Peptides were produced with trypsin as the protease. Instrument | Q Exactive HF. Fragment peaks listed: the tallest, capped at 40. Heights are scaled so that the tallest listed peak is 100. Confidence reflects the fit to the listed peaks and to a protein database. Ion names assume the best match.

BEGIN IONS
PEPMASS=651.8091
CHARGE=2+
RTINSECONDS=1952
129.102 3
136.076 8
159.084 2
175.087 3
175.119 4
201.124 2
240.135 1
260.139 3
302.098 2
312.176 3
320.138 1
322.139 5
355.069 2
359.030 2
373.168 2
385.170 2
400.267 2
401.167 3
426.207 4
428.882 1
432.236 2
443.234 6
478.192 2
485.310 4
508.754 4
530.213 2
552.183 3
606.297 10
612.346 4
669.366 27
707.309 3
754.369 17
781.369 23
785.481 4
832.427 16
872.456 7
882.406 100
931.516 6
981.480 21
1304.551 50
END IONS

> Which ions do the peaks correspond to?
Y immonium: 136.08
y(1): 175.12
internal VT: 201.12
b(3): 322.14
y(3): 432.24
y(5)-NH3: 707.31
y(6): 781.37
y(7): 882.41
y(8): 981.48

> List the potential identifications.
TGYVTGYEAWR (99%)